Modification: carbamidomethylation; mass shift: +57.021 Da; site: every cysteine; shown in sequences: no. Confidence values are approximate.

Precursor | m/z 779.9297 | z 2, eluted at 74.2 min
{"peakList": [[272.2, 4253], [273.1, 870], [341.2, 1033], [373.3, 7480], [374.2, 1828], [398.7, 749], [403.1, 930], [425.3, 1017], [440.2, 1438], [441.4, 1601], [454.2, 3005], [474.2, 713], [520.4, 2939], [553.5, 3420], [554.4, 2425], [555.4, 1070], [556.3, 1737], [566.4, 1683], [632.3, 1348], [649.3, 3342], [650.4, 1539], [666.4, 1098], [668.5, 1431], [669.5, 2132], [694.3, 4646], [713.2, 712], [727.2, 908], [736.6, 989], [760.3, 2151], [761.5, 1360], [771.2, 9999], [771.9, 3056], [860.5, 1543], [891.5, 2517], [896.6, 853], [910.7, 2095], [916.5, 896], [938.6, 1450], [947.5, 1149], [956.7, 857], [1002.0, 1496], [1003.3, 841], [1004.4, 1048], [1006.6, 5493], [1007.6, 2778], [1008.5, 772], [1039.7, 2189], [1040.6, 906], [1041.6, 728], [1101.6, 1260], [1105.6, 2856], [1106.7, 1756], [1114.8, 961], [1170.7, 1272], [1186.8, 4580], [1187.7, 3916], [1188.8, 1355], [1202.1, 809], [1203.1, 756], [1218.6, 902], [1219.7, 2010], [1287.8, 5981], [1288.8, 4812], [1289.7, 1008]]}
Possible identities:
  GGLILVDIEEFTPR: high
Precursor error: +2.9 ppm | Cleavages seen: 9 of 13 | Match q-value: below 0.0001 | Order not shown by the fragments: G1-L3, I8-E9, P13-R14
Peaks accounted for: 272.2: y2 | 373.3: y3 | 520.4: y4 | 649.3: y5 | 891.5: y7 | 1006.6: y8 | 1105.6: y9 | 1218.6: y10 | 666.4: y11 2+ | 341.2: b4 | 454.2: b5 | 553.5: b6 | 668.5: b7 | 910.7: b9 | 1039.7: b10 | 1186.8: b11 | 1287.8: b12 | 632.3: y5-NH3 | 771.2: parent-H2O 2+ | 771.9: parent-NH3 2+ | 374.2: y3 M+1 | 650.4: y5 M+1 | 1007.6: y8 M+1 | 1040.6: b10 M+1 | 1106.7: y9 M+1 | 1187.7: b11 M+1 | 1288.8: b12 M+1

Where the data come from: The biological source of the sample is Cutibacterium granulosum DSM 20700. The digest was prepared with trypsin. For these measurements the instrument was Orbitrap Fusion Lumos and fragmentation was done by CID. Fragment masses are of low resolution, good to about 0.5 m/z.